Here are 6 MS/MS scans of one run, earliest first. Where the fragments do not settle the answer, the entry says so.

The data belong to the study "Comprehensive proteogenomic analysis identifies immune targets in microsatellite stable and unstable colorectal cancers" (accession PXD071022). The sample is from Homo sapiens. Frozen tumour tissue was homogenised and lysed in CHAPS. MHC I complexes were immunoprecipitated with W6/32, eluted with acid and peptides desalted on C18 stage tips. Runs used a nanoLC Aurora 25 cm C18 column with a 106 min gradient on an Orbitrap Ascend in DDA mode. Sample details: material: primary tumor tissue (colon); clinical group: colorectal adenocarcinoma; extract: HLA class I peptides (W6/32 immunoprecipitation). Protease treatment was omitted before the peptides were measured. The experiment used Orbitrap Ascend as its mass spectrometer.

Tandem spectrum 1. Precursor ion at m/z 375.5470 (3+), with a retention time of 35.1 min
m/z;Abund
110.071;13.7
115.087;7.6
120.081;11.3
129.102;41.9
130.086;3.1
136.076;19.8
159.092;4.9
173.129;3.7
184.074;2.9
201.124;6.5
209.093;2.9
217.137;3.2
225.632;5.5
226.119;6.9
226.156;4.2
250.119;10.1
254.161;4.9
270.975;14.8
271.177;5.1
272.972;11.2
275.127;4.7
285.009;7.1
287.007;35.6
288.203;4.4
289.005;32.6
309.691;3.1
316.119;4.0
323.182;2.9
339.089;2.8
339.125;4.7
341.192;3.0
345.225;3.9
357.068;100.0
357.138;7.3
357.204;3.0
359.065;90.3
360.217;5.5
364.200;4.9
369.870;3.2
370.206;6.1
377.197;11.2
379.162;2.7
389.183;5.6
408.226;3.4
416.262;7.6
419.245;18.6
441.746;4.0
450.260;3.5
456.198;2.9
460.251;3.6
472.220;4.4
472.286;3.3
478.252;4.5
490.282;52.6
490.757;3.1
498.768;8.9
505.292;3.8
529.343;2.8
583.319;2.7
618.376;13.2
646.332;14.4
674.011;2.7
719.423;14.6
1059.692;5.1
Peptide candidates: {"KNYTKAMRL": 0.99}
Modified residues: none
Formula: C49H85N15O13S
Monoisotopic mass: 1123.6172 Da
Precursor mass error: +1.8 ppm
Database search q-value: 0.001
From protein: Acireductone dioxygenase (ADI1, Q9BV57)
Taxon: Homo sapiens
Stretches of unproven order: R8-L9
Matched peaks: 288.203 is y2 | 419.245 is y3 | 490.282 is y4 | 618.376 is y5 | 309.691 is y5++ | 719.423 is y6 | 360.217 is y6++ | 441.746 is y7++ | 498.768 is y8++ | 271.177 is y2-NH3 | 226.119 is b2-NH3 | 389.183 is b3-NH3 | 369.870 is prec-NH3+++ | 379.162 is int NYT | 136.076 is imm. Y

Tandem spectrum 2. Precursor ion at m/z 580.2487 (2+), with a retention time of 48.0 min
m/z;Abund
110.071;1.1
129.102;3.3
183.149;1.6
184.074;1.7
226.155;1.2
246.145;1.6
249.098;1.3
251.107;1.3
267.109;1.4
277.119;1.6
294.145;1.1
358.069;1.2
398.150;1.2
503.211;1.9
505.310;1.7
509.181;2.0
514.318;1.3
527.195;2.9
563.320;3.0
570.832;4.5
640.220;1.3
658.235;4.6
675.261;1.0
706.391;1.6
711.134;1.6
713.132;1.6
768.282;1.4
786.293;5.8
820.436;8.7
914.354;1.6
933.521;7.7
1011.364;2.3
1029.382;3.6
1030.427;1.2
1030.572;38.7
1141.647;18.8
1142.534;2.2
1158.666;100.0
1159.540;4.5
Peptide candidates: {"EHMEMQQNL": 0.55, "EHMEMQQNI": 0.35}
I/L variants: identical fragment masses.
Matched peaks, assuming the first: 246.145 is y2 | 267.109 is b2 | 398.150 is b3 | 527.195 is b4 | 658.235 is b5 | 786.293 is b6 | 914.354 is b7 | 249.098 is b2-H2O | 509.181 is b4-H2O | 640.220 is b5-H2O | 768.282 is b6-H2O | 1011.364 is b8-NH3 | 110.071 is imm. H
Probable co-eluting peptide: KPINVRVTTM/2 at m/z 579.84, with 226.155 is b2 | 251.107 is y2 | 706.391 is y6 | 820.436 is y7 | 933.521 is y8 | 1030.572 is y9

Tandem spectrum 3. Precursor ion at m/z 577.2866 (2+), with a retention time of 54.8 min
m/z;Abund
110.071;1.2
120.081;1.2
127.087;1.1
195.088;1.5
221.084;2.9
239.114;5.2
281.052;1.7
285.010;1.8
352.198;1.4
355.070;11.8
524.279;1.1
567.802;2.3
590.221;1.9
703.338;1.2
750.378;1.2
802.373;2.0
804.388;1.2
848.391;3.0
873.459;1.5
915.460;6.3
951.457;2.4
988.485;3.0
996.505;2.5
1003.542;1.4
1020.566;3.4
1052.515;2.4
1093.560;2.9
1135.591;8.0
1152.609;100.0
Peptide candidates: {"THILVHGDDF": 0.90}
Modified residues: none
Formula: C52H76N14O16
Monoisotopic mass: 1152.5564 Da
Precursor mass error: +2.0 ppm
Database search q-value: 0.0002
From protein: Sushi, von Willebrand factor type A, EGF and pentraxin domain-containing protein 1 (SVEP1, Q4LDE5)
Taxon: Homo sapiens
Stretches of unproven order: L4-V5, H6-D8
Matched peaks: 590.221 is y5 | 802.373 is y7 | 915.460 is y8 | 1052.515 is y9 | 239.114 is b2 | 352.198 is b3 | 873.459 is b8 | 988.485 is b9 | 110.071 is imm. H | 120.081 is imm. F

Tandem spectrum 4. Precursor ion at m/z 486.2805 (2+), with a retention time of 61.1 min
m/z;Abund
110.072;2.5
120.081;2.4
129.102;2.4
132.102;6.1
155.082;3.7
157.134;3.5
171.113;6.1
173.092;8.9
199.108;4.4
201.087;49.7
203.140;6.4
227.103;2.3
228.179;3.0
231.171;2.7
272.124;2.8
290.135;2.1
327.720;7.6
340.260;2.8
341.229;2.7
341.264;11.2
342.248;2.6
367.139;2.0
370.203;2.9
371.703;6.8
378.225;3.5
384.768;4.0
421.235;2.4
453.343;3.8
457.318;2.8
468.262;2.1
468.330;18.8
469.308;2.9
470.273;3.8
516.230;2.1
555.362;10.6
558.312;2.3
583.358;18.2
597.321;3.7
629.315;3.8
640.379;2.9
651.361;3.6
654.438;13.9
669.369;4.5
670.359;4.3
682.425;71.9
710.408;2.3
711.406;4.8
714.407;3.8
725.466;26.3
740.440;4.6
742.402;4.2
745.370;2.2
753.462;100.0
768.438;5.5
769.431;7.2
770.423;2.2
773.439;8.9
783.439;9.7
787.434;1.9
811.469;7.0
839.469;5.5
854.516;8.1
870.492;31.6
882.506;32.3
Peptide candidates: {"ALRELVAEA": 0.99}
Modified residues: none
Formula: C42H74N12O14
Monoisotopic mass: 970.5447 Da
Precursor mass error: +1.7 ppm
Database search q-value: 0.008
From protein: Serine/threonine-protein kinase 10 (STK10, O94804)
Taxon: Homo sapiens
Stretches of unproven order: A1-L2
Matched peaks: 290.135 is y3 | 787.434 is y7 | 341.229 is b3 | 470.273 is b4 | 583.358 is b5 | 682.425 is b6 | 753.462 is b7 | 882.506 is b8 | 201.087 is y2-H2O | 272.124 is y3-H2O | 157.134 is a2 | 555.362 is a5 | 725.466 is a7 | 854.516 is a8 | 171.113 is int VA

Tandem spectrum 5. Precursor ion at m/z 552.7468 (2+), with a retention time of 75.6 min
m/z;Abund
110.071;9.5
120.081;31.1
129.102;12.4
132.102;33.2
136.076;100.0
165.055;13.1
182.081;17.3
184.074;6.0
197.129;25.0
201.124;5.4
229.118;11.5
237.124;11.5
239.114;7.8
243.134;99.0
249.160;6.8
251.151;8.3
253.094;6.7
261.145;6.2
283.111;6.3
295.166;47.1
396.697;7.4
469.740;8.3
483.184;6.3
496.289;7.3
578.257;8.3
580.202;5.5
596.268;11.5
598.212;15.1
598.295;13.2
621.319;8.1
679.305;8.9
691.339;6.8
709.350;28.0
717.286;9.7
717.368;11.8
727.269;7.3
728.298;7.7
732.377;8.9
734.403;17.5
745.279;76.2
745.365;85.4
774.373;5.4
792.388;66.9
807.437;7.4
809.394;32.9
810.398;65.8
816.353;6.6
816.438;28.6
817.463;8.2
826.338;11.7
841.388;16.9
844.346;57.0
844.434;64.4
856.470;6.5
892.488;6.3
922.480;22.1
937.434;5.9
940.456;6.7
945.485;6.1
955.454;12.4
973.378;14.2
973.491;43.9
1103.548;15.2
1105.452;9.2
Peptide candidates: {"THDEDFVEL": 0.99}
Modified residues: none
Formula: C48H69N11O19
Monoisotopic mass: 1103.4771 Da
Precursor mass error: +1.7 ppm
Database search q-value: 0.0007
From protein: DNA repair protein RAD50 (RAD50, Q92878)
Taxon: Homo sapiens
Stretches of unproven order: T1-H2, D3-E4
Matched peaks: 132.102 is y1 | 261.145 is y2 | 239.114 is b2 | 483.184 is b4 | 598.212 is b5 | 745.279 is b6 | 844.346 is b7 | 243.134 is y2-H2O | 580.202 is b5-H2O | 727.269 is b6-H2O | 826.338 is b7-H2O | 717.286 is a6 | 816.353 is a7 | 110.071 is imm. H | 120.081 is imm. F

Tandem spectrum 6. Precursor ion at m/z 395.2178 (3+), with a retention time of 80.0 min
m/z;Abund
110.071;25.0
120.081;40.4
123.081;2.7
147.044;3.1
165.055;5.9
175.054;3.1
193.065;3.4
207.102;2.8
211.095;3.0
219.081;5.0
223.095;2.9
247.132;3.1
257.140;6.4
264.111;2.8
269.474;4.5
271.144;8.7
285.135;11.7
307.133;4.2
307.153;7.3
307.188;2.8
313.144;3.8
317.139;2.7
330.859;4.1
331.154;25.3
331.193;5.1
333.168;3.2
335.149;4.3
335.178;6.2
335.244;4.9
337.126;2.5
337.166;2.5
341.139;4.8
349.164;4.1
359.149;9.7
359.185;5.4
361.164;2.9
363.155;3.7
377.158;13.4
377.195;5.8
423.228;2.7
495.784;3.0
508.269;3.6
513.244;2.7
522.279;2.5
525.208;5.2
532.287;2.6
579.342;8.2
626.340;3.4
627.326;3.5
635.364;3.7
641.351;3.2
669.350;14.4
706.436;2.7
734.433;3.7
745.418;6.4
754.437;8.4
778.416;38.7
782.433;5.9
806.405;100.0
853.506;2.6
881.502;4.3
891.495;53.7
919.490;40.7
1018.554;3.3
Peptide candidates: {"HFLDRHLVF": 0.98}
Modified residues: none
Formula: C57H82N16O12
Monoisotopic mass: 1182.6298 Da
Precursor mass error: +1.5 ppm
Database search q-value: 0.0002
From protein: Eukaryotic translation initiation factor 3 subunit E (EIF3E, P60228)
Taxon: Homo sapiens
Stretches of unproven order: H1-F2, L3-D4
Matched peaks: 285.135 is b2 | 513.244 is b4 | 669.350 is b5 | 335.178 is b5++ | 806.405 is b6 | 919.490 is b7 | 1018.554 is b8 | 881.502 is y7-H2O | 257.140 is a2 | 641.351 is a5 | 778.416 is a6 | 891.495 is a7 | 522.279 is int LDRH | 532.287 is int FLDR | 110.071 is imm. H | 120.081 is imm. F